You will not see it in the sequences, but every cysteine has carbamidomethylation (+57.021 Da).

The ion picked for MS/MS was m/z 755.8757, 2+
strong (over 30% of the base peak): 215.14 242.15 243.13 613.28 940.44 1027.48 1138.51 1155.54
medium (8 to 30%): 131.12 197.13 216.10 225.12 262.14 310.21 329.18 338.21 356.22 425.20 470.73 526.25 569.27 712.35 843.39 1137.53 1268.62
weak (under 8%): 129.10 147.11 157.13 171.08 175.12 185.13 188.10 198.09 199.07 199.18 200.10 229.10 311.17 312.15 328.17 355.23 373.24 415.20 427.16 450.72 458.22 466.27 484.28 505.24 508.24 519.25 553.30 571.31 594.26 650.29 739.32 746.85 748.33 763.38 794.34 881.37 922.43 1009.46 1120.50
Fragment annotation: 147.11 = y1, 262.14 = y2, 425.20 = y3, 526.25 = y4, 613.28 = y5, 712.35 = y6, 843.39 = y7, 940.44 = y8, 470.73 = y8++, 1027.48 = y9, 1155.54 = y10, 1268.62 = y11, 243.13 = b2, 356.22 = b3, 484.28 = b4, 571.31 = b5, 129.10 = y1-H2O, 508.24 = y4-H2O, 922.43 = y8-H2O, 1009.46 = y9-H2O, 505.24 = y9-H2O++, 1137.53 = y10-H2O, 1138.51 = y10-NH3, 569.27 = y10-H2O++, 225.12 = b2-H2O, 338.21 = b3-H2O, 466.27 = b4-H2O, 553.30 = b5-H2O, 215.14 = a2, 188.10 = internal QS-CO, 198.09 = internal QS-H2O, 216.10 = internal QS, 229.10 = internal PM, 242.15 = internal IQ, 311.17 = internal IQS-H2O, 328.17 = internal PMV, 329.18 = internal IQS, 355.23 = internal LIQ, 415.20 = internal SPMV
Call: ELIQSPMVSTYDK
P(correct): 99%
Not ruled out: n/a
Monoisotopic mass: 1509.7385 Da; Mass error: -1.1 ppm; Cleavages seen: 11 of 12; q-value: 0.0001; Taxon: Synechocystis sp.; Order not shown by the fragments: E1-L2

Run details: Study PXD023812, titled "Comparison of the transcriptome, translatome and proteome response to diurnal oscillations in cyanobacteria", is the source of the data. The sample was obtained from Synechocystis sp. PCC 6803 substr. GT-I. Recorded for this sample: strain: PCC 6803 substrain GT-I; material: cells; medium: BG-11; setting: turbidostat photobioreactor, artificial day-night light regime, 7% CO2. Cleavage enzyme: trypsin. MS2 spectra: HCD, acquired on Q Exactive HF.